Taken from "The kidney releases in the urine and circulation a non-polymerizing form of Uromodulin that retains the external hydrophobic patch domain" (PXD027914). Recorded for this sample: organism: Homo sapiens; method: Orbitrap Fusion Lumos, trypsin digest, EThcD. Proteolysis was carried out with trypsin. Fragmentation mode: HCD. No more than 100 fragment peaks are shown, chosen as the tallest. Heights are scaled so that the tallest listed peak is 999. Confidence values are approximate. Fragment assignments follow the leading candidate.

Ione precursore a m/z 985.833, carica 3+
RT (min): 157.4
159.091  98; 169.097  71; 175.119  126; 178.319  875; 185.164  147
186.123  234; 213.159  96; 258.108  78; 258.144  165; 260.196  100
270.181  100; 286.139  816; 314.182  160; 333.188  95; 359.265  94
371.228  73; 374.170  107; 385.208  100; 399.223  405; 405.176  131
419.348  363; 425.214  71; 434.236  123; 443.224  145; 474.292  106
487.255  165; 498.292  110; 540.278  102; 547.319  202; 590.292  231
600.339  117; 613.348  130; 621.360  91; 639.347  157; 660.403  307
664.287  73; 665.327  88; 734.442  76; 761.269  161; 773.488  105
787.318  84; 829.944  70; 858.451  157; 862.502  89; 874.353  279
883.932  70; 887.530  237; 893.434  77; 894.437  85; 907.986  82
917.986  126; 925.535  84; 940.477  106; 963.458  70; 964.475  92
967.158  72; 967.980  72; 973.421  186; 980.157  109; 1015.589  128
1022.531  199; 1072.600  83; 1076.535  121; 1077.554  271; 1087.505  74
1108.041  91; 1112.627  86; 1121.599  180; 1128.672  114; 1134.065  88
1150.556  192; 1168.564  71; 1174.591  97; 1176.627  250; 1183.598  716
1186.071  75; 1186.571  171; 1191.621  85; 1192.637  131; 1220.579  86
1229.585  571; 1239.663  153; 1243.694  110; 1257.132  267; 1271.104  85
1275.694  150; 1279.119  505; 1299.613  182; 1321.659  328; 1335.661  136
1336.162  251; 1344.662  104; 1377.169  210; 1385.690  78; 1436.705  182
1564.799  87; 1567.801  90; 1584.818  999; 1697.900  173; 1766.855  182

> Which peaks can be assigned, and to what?
260.20: y(2) +IK, 359.27: y(3) +V, 474.29: y(4) +D, 621.36: y(5) +F, 734.44: y(6) +L, 862.50: y(7) +Q, 1022.53: y(8) +C[+57.0215], 1121.60: y(9) +V, 1192.64: y(10) +A, 1436.71: y(12) +DE, 1564.80: y(13) +K, 1766.86: y(15) +SD, 883.93: y(15)++, 940.48: y(16)++ +I, 1183.60: y(20)++, 1257.13: y(21)++ +F, 1385.69: y(23)++ +QE, 186.12: b(2) +GK, 314.18: b(3) +Q, 443.22: b(4) +E, 590.29: b(5) +F, 963.46: b(8) +PFE, 1076.54: b(9) +L, 1174.59: y(20)-H2O++, 1377.17: y(23)-NH3++, 169.10: b(2)-NH3, 425.21: b(4)-H2O, 980.16: precursor-NH3+++, 374.17: internal-EFP, 405.18: internal-QEF, 487.26: internal-PFEL, 600.34: internal-PFELI

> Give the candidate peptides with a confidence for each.
GKQEFPFELISDKDEAVC[+57.0215]QLFDVIK
Confidence: confident

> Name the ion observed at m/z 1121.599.
m/z: 1121.599 | Ion: y(9) | Description: the last 9 residues (VCQLFDVIK), charge 1+

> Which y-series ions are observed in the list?
y2, y3, y4, y5, y6, y7, y8, y9, y10, y12, y13, y15, y16, y20, y21 and y23.

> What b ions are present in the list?
b2, b3, b4, b5, b8 and b9.

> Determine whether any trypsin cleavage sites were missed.
Missed cleavages: 2; C-terminal to K2 and K13.